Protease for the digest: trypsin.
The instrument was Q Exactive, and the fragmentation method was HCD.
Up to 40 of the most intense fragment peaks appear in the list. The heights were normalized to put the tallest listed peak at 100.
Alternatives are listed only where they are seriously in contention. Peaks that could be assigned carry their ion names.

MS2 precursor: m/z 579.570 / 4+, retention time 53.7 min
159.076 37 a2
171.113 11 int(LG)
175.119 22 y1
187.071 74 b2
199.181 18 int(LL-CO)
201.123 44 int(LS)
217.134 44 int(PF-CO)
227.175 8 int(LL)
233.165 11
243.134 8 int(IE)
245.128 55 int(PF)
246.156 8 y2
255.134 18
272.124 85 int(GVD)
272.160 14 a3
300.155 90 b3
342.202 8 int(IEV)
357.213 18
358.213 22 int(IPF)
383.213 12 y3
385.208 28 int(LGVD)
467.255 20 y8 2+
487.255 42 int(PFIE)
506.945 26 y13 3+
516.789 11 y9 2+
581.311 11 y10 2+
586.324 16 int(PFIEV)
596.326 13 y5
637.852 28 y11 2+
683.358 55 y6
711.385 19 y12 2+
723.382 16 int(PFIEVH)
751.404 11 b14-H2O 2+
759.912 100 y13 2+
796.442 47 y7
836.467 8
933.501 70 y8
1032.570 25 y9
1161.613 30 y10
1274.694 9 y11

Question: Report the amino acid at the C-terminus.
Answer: R = arginine.

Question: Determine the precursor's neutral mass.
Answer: 2314.251 Da, the result of (m/z minus 1.00728) times 4.

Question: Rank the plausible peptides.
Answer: DALLGVDIPFIEVHLSNVHAR, secure

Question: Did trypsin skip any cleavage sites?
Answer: Missed cleavages: none.

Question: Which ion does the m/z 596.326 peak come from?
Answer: That's y5 at m/z 596.326, in other words the last 5 residues (NVHAR), charge 1+.

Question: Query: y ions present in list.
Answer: y1, y2, y3, y5, y6, y7, y8, y9, y10, y11, y12 and y13.

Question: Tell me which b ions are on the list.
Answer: b2 and b3.